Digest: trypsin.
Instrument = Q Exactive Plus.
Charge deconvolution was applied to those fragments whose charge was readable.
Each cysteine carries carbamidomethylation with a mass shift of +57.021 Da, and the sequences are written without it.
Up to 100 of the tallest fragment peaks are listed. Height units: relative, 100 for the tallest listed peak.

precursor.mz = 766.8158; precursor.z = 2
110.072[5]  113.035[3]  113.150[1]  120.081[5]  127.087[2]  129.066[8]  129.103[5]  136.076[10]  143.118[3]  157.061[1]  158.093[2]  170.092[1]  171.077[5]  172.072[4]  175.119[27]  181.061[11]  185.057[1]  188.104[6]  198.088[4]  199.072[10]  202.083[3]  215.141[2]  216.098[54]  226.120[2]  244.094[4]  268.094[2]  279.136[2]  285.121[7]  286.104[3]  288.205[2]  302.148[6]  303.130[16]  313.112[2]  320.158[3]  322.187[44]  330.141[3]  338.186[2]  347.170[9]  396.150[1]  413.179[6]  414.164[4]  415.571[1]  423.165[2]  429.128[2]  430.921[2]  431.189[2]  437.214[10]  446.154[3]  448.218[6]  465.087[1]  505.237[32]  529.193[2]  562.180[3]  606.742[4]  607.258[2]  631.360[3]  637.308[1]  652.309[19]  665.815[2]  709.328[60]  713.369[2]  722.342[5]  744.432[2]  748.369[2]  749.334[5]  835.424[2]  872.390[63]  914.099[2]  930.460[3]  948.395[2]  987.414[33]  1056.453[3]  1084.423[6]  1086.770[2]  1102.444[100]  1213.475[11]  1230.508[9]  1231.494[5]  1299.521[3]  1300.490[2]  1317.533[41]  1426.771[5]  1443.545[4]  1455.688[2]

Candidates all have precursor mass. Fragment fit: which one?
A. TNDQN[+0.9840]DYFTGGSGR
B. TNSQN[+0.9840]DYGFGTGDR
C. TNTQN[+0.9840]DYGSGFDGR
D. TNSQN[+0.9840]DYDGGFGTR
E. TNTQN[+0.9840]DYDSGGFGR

B

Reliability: confident, 99%
Annotation: 175.12 -> y1 +R; 347.17 -> y3 +GD; 448.22 -> y4 +T; 505.24 -> y5 +G; 652.31 -> y6 +F; 709.33 -> y7 +G; 872.39 -> y8 +Y; 987.41 -> y9 +D; 1102.44 -> y10 +N[+0.9840]; 1230.51 -> y11 +Q; 1317.53 -> y12 +S; 216.10 -> b2 +TN; 303.13 -> b3 +S; 431.19 -> b4 +Q; 158.09 -> y1-NH3; 330.14 -> y3-NH3; 1084.42 -> y10-H2O; 1213.48 -> y11-NH3; 1299.52 -> y12-H2O; 198.09 -> b2-H2O; 199.07 -> b2-NH3; 285.12 -> b3-H2O; 286.10 -> b3-NH3; 413.18 -> b4-H2O; 414.16 -> b4-NH3; 529.19 -> b5-NH3; 188.10 -> a2; 202.08 -> internal NS; 244.09 -> internal QN[+0.9840]; 446.15 -> internal SQN[+0.9840]D; 120.08 -> imm(F); 136.08 -> imm(Y)